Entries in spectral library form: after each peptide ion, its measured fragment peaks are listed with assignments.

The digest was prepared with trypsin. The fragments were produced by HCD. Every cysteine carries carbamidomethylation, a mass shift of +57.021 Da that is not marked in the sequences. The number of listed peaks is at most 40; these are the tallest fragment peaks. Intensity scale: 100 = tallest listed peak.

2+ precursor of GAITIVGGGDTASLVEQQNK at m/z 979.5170
169.13 <16>
187.15 <16> [internal-IT-CO]
197.13 <18> [internal-IT-H2O]
215.14 <12> [internal-IT]
242.15 <16> [b3]
261.16 <9> [y2]
286.18 <12> [internal-AIT]
325.19 <78> [b4-H2O]
343.20 <47> [b4]
389.21 <7> [y3]
424.26 <14>
428.29 <8> [a5]
438.27 <42> [b5-H2O]
456.28 <15> [b5]
500.25 <9> [y4-NH3]
517.27 <12> [y4]
555.36 <6>
628.32 <7> [y5-H2O]
646.32 <37> [y5]
745.38 <18> [y6]
748.87 <6>
857.44 <7>
858.47 <9> [y7]
945.50 <20> [y8]
1016.55 <14> [y9]
1060.63 <6>
1117.59 <16> [y10]
1289.64 <10> [y12]
1346.66 <30> [y13]
1385.68 <9> [y14-H2O]
1403.68 <100> [y14]
1480.92 <6>
1502.74 <65> [y15]
1615.83 <9> [y16]
1716.91 <9>
2003.57 <7>
Confidence in the match: 99%

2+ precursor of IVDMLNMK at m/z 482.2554
104.05 <10> [Imm-M]
110.07 <23>
120.08 <39>
129.10 <28> [y1-H2O]
130.09 <16> [y1-NH3]
136.08 <22>
141.10 <7>
142.12 <10>
147.11 <29> [y1]
173.13 <7>
183.11 <7>
185.17 <100> [a2]
187.14 <21>
197.13 <11>
201.12 <20>
211.14 <8>
213.16 <16> [b2]
215.14 <11>
219.08 <7> [internal-DM-CO]
228.13 <9> [internal-LN]
247.08 <16> [internal-DM]
260.20 <11>
278.15 <15> [y2]
360.16 <12> [internal-DML]
374.21 <11>
375.17 <10> [y3-NH3]
390.20 <6>
392.20 <25> [y3]
423.26 <9>
446.24 <6>
463.83 <7>
474.20 <13>
489.24 <7>
505.28 <13> [y4]
633.40 <35>
636.32 <18> [y5]
748.42 <9>
751.35 <68> [y6]
849.47 <17>
850.42 <31> [y7]
Confidence in the match: 99%

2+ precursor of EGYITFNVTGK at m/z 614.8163
129.10 <18> [y1-H2O]
130.09 <12> [y1-NH3]
136.08 <36> [Imm-Y]
147.11 <16> [y1]
187.07 <5> [b2]
187.14 <6>
202.08 <5>
240.13 <5> [internal-VTG-H2O]
244.17 <14>
258.14 <5> [internal-VTG]
263.10 <6>
267.11 <5>
267.15 <100>
276.16 <5>
295.14 <14>
305.18 <7> [y3]
325.19 <5>
350.13 <5> [b3]
382.21 <6>
410.17 <6>
439.22 <15>
445.24 <10>
536.23 <5>
553.26 <20>
643.28 <5>
660.30 <7>
665.36 <8> [y6]
666.34 <6>
730.38 <5>
763.40 <20>
766.41 <20> [y7]
801.37 <5>
803.39 <6>
820.42 <57>
879.50 <6> [y8]
917.44 <7>
918.43 <9>
920.43 <5>
935.45 <86>
1082.52 <23> [b10]
Confidence in the match: 99%